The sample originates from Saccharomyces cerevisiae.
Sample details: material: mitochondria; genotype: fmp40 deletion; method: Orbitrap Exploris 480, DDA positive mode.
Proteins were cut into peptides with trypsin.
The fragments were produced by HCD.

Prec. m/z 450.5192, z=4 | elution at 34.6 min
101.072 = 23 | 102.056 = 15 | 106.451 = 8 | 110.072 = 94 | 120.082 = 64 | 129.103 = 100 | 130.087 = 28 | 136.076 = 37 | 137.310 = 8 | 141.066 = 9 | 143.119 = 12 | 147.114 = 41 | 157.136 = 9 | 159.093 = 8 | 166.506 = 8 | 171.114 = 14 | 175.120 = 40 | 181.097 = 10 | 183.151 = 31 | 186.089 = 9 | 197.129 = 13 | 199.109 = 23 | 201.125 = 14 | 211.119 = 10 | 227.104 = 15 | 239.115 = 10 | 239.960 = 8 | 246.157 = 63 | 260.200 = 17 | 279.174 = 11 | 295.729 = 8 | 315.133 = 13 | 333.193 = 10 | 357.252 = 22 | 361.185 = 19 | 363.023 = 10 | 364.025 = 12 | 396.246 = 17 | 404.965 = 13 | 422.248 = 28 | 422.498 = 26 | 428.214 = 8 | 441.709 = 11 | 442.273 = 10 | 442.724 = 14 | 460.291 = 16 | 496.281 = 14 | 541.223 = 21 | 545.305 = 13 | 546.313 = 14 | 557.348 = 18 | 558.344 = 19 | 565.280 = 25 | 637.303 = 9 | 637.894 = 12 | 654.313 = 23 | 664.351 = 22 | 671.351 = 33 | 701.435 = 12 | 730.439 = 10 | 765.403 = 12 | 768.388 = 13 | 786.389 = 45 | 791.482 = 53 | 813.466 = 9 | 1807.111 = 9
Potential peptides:
* LPEGQEIIKPLSHPIK (0.99)
Modifications: none
Chemical formula: C83H139N21O23
Bond coverage: 9 of 15
Source protein: Dihydroxy-acid dehydratase, mitochondrial (ILV3, P39522)
Peptide ends: one end was not made by the enzyme
Marked peaks: imm(Q) 101.072 | imm(E) 102.056 | imm(H) 110.072 | y1-18 129.103 | y1-17 130.087 | y1 147.114 | a2 183.151 | y2 260.200 | internal-EGQ 315.133 | y3 357.252 | y7^2 396.246 | y15^4 422.248 | y15^4+i 422.498 | internal-GQEI 428.214 | y8^2 460.291 | b9-17^2 496.281 | y11^2 637.894 | b6 654.313 | y13^2 730.439 | y7 791.482